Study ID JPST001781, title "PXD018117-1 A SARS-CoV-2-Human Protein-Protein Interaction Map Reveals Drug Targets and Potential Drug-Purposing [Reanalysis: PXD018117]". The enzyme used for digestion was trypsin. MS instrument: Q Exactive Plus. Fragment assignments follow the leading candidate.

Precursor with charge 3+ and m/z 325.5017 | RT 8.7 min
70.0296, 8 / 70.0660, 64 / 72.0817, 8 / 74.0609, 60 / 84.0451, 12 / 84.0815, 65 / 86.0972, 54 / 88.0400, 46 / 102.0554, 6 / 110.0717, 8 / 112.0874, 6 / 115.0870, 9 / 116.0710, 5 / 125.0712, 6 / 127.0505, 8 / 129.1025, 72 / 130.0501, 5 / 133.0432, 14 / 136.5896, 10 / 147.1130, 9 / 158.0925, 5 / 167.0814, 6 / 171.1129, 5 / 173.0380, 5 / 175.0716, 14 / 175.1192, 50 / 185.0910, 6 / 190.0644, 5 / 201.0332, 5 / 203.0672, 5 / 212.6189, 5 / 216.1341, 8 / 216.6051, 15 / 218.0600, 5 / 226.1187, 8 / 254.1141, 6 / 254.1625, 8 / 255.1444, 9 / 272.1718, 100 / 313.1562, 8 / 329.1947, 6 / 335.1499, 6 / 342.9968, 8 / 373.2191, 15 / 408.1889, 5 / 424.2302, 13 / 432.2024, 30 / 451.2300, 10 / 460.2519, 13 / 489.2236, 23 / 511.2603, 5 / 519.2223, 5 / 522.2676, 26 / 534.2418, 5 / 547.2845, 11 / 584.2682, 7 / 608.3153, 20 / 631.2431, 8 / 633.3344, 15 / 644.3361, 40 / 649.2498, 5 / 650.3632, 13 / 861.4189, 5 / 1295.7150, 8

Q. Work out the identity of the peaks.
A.
* 70.07 = imm P
* 74.06 = imm T
* 84.08 = imm K-NH3
* 88.04 = a1
* 112.09 = imm R-NH3
* 136.59 = y2++
* 158.09 = y1-NH3
* 175.07 = a2
* 175.12 = y1
* 203.07 = b2
* 254.16 = y2-H2O
* 255.14 = y2-NH3
* 272.17 = y2
* 373.22 = y3
* 460.25 = y4
* 547.28 = y5
* 584.27 = b6-H2O
* 644.34 = y6

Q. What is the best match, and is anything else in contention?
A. DSKPSSTPR
Probability: 99%
Competing matches: none